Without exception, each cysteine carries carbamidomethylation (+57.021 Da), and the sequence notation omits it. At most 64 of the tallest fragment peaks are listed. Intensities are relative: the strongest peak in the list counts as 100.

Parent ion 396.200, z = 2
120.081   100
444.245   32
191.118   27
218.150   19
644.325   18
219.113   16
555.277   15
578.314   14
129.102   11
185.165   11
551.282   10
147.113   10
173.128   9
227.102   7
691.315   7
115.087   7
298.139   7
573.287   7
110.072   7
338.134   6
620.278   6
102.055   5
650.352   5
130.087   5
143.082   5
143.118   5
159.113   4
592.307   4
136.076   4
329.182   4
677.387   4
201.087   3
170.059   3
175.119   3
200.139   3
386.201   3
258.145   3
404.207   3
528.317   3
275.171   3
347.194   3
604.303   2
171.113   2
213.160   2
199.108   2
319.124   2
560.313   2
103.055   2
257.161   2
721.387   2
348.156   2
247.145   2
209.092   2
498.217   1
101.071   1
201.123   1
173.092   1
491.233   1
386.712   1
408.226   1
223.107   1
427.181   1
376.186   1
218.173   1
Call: FAEPEAK, near certain, 99%
Molecular formula: C36H54N8O12
Calculated monoisotopic mass: 790.3861 Da
Matched intensity: 66%
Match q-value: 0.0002
Measured neutral mass: 790.385 Da
Order not shown by the fragments: none
Assigned peaks: 102.055 [immonium E] | 120.081 [immonium F] | 129.102 [y1-H2O] | 130.087 [y1-NH3] | 147.113 [y1] | 173.092 [int. AE-CO] | 191.118 [a2] | 199.108 [int. EP-CO] | 200.139 [y2-H2O] | 201.087 [int. AE] | 201.123 [y2-NH3] | 209.092 [int. EP-H2O] | 218.150 [y2] | 219.113 [b2] | 227.102 [int. EP] | 298.139 [int. AEP] | 329.182 [y3-H2O] | 347.194 [y3] | 348.156 [b3] | 427.181 [int. AEPE] | 444.245 [y4] | 555.277 [y5-H2O] | 573.287 [y5] | 644.325 [y6]

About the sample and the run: The sample was digested using trypsin. The fragmentation method was HCD.